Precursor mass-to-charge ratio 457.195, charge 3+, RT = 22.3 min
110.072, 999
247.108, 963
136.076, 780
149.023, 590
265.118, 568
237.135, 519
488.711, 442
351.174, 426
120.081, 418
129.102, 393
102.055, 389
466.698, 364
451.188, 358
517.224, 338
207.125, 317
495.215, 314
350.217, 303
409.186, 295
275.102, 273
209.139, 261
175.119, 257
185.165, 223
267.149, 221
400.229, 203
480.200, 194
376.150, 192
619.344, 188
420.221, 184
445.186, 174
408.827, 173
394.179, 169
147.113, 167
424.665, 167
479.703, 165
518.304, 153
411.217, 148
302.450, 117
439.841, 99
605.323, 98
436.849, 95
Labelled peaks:
* 102.055 = a1
* 120.081 = Imm-F
* 129.102 = y1-18
* 136.076 = Imm-Y
* 147.113 = y1
* 265.118 = a2
* 275.102 = b2-18
* 376.150 = b3-18
* 400.229 = y3-17
* 451.188 = p-18^3
* 479.703 = y8-18^2
* 480.200 = y8-17^2
* 488.711 = y8^2
* 518.304 = y4
Possible peptides:
1) EYTDASFTNRK and a calcium ion in place of two protons (+37.947 Da), position not fixed by the fragments - 0.40

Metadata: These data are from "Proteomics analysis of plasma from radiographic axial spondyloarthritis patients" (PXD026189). organism=Homo sapiens. Experimental condition: material: depleted plasma; time: baseline; treatment: none (pre-treatment); clinical group: axial spondyloarthritis, responder. Proteins were subjected to digestion with trypsin. Recorded on Q Exactive HF.